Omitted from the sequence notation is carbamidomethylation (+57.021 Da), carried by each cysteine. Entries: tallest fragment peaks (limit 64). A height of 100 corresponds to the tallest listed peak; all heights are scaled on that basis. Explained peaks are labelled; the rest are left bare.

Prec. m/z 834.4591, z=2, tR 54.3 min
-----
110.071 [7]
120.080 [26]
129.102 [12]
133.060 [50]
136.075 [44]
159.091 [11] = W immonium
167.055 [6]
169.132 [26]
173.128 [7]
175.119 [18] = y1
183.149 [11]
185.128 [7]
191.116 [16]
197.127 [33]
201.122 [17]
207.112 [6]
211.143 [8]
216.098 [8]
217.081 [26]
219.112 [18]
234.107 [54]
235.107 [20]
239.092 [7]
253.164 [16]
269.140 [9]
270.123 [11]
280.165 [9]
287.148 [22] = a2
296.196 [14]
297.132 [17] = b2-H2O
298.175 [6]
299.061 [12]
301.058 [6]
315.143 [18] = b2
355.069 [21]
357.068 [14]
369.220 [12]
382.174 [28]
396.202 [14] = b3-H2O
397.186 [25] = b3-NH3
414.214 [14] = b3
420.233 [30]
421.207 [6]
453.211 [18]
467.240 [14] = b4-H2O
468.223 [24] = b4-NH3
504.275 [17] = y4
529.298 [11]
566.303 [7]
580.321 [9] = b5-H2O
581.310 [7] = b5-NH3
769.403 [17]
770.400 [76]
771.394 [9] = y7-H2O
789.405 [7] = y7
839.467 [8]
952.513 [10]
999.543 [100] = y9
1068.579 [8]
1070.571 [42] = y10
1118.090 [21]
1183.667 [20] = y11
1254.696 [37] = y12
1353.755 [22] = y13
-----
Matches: {"QWVALAPLAVDESLR": "99%"}
Elemental formula: C76H122N20O22 | Calculated mass: 1666.9043 Da | Intensity explained: 36% | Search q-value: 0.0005 | Residues whose order the peaks leave open: Q1-W2, P7-L8, A9-D11, E12-L14

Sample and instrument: The protease here was trypsin. Instrument used: Q Exactive HF-X.